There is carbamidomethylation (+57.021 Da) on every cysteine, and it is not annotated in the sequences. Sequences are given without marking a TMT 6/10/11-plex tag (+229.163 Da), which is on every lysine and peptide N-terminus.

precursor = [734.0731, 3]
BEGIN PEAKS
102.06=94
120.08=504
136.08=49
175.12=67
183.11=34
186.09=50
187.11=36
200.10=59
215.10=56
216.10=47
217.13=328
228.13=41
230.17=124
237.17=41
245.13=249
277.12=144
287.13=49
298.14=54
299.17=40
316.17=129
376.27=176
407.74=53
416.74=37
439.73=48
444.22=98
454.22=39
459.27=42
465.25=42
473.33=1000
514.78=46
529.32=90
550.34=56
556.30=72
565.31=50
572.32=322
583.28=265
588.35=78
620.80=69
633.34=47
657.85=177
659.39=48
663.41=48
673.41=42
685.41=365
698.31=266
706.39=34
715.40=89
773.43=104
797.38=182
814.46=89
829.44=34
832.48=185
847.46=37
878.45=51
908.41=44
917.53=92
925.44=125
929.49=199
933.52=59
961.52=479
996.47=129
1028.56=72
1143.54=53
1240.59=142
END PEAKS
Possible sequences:
- ALDWVDVTNALNADPK (prob. 99%)
Modified residues: only the fixed ones
Molecular formula: C93[13C]8H160N22[15N]2O30
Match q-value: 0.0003
From protein: Periplasmic [NiFe] hydrogenase large subunit (DQK91_07035, A0A6P1ZIP9)
Protein's organism: Oceanidesulfovibrio marinus
Observed mass: 2199.197 Da
Specificity: one end was not made by the enzyme
Identified fragments:
  473.33 y2
  929.49 b6
  376.27 y1
  230.17 cleaved tag
  773.43 y5
  529.32 b3
  814.46 b5
  715.40 b4
  588.35 y3
  1028.56 b7
  287.13 internal TNA
  659.39 y4
  237.17 y2++
  299.17 internal NAL

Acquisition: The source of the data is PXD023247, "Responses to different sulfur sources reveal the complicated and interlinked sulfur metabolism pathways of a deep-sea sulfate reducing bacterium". Species sampled: Oceanidesulfovibrio marinus. Experimental condition: run type: fraction series; strain: CS1; material: cells. The proteins underwent trypsin digestion. Spectra from Q Exactive Plus, fragmentation method HCD.